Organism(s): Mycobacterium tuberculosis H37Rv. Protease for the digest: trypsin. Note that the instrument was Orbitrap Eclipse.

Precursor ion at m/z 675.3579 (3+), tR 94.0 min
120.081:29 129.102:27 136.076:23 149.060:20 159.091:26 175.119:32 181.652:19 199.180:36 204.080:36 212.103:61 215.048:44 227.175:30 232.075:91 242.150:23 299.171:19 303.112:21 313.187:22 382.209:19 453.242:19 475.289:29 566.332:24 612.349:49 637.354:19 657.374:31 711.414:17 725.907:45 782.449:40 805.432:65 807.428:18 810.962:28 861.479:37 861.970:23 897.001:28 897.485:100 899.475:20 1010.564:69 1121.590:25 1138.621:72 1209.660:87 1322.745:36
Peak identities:
y1-H2O 129.10
a2 204.08
b2 232.08
QL internal 242.15
GLGA internal 299.17
b3 303.11
LAQ internal 313.19
y4 475.29
y5 612.35
y6 711.41
y14++ 725.91
y7 782.45
y16++ 810.96
y17++ 861.48
y18++ 897.00
y8 897.49
y9 1010.56
y10-NH3 1121.59
y10 1138.62
y11 1209.66
y12 1322.75
Match: AC(+57.02)ATGLGALAQLDAVHNTLK (prob. 0.99)
PTMs: carbamidomethylation on C2
Calculated monoisotopic mass: 2023.0521 Da
Bond coverage: 13 of 19
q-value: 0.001
Source protein: Phenolphthiocerol/phthiocerol polyketide synthase subunit E (ppsE, P9WQE1)
Organism: Mycobacterium tuberculosis
Observed mass: 2023.052 Da